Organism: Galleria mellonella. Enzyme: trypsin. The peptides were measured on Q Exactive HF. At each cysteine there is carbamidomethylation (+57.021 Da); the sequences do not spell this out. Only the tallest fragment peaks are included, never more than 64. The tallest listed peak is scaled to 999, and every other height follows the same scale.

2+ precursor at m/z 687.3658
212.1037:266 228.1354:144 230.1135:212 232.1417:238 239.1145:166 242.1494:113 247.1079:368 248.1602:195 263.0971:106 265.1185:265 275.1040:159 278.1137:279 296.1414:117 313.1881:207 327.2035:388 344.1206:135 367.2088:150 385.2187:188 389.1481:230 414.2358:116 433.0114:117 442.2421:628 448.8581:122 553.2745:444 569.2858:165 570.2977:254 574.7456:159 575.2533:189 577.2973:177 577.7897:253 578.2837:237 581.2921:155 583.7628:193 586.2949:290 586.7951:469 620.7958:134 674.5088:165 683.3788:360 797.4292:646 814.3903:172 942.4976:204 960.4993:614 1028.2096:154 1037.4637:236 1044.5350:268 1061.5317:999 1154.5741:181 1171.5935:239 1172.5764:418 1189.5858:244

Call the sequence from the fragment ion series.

The precursor at m/z 687.3658 with charge 2+ has a neutral mass of 1372.717 Da.

Reading the y ions from the C-terminus, with water plus a proton (19.018) as the start:
y2 248.1602: +229.1424 = a gap, perhaps K + T
y3 385.2187: +137.0585 = H
y4 442.2421: +57.0234 = G
y5 570.2977: +128.0556 = Q
y6 683.3788: +113.0811 = L/I
y7 797.4292: +114.0504 = N
y8 960.4993: +163.0701 = Y
y9 1061.5317: +101.0324 = T
y10 1189.5858: +128.0541 = Q
Step from the final y ion to the whole peptide (MH+): 184.14 = a gap, perhaps A + L/I

With a proton (1.007) as the starting point, the b ladder from the N-terminus reads:
b(n) 313.1881: +312.1808 = residues not identified by this step
b(n) 414.2358: +101.0477 = T
b(n) 577.2973: +163.0615 = Y

From these steps alone: {184.14}QTYNLQGH{229.1424}. L stands for leucine or isoleucine, which have the same mass.

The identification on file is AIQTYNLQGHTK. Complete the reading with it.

AI weighs 184.121, for the gap of 184.14.
TK weighs 229.143, for the gap of 229.1424.
The peptide's calculated mass is 1372.710 Da.

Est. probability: 99%
Fragment matches: 212.1037 -> internal QT-H2O; 228.1354 -> internal NL; 230.1135 -> internal QT; 239.1145 -> internal HT; 242.1494 -> internal IQ; 247.1079 -> internal TY-H2O; 248.1602 -> y2; 265.1185 -> internal TY; 278.1137 -> internal YN; 313.1881 -> b3; 367.2088 -> y3-H2O; 385.2187 -> y3; 414.2358 -> b4; 442.2421 -> y4; 553.2745 -> y5-NH3; 570.2977 -> y5; 577.2973 -> b5; 586.2949 -> y10-H2O^2+; 586.7951 -> y10-NH3^2+; 683.3788 -> y6; 797.4292 -> y7; 942.4976 -> y8-H2O; 960.4993 -> y8; 1061.5317 -> y9; 1171.5935 -> y10-H2O; 1172.5764 -> y10-NH3; 1189.5858 -> y10